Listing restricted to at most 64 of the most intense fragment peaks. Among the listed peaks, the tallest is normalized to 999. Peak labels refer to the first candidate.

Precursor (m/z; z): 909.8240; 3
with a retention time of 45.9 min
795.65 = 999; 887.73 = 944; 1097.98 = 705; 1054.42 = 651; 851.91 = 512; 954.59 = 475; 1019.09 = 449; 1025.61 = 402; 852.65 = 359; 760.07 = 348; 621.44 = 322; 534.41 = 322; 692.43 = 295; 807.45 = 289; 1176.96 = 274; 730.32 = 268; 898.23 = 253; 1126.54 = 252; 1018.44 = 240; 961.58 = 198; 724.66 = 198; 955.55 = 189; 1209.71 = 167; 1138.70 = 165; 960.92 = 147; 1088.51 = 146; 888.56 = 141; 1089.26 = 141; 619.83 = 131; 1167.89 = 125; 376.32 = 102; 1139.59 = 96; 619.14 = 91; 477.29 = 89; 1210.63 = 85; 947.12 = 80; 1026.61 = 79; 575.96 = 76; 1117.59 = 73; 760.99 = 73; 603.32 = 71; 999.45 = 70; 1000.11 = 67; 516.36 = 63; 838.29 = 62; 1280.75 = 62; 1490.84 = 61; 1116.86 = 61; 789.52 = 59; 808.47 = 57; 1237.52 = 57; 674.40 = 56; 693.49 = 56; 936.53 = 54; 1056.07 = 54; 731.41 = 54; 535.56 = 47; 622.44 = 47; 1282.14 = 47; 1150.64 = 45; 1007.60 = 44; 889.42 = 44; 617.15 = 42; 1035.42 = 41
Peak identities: 376.32 y1 +K(+229.16), 477.29 y2 +T, 534.41 y3 +G, 621.44 y4 +S, 692.43 y5 +A, 807.45 y6 +D, 954.59 y7 +F, 1025.61 y8 +A, 1138.70 y9 +L, 1209.71 y10 +A, 1280.75 y11 +A, 1490.84 y13 +PL, 999.45 y18^2, 1056.07 y19^2 +I, 730.32 b5, 1150.64 b9, 575.96 b9^2, 1237.52 b10 +S, 724.66 b12^2 +PL, 760.07 b13^2 +A, 795.65 b14^2 +A, 851.91 b15^2 +L, 887.73 b16^2 +A, 960.92 b17^2 +F, 1054.42 b19^2 +DA, 1097.98 b20^2 +S, 1126.54 b21^2 +G, 1176.96 b22^2 +T, 516.36 y3-18, 603.32 y4-18, 674.40 y5-18, 936.53 y7-18, 1088.51 b20-18^2, 1167.89 b22-18^2, 1018.44 b18^2 or b8-17, 535.56 y3+i, 622.44 y4+i, 693.49 y5+i, 731.41 b5+i, 808.47 y6+i, 955.55 y7+i, 1026.61 y8+i, 1139.59 y9+i, 1210.63 y10+i
Best candidate: (+229.16)-AANMIPAHDSPLAALAFDASGTK(+229.16)
Posterior probability: 0.99
Elemental formula: C115[13C]8H197N29[15N]2O36S; Monoisotopic mass: 2726.4467 Da; Precursor error: +1.3 ppm; Bonds covered: 15 of 22; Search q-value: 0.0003; Protein: WD repeat domain phosphoinositide-interacting protein 2 (WIPI2, Q9Y4P8); Taxon: Homo sapiens; Residues whose order the peaks leave open: A1-M4, P6-D9, P11-L12

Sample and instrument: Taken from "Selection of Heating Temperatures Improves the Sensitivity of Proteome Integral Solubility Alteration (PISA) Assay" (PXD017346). The origin of the sample is Homo sapiens. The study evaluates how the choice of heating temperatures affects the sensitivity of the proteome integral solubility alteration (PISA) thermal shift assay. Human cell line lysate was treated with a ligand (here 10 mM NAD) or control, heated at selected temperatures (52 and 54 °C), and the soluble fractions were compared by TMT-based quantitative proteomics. Sample details: material: cell line lysate. Digestion: trypsin. Spectra from Orbitrap Fusion, fragmentation method CID. Fragments were measured at unit resolution, so match them within 0.5 m/z.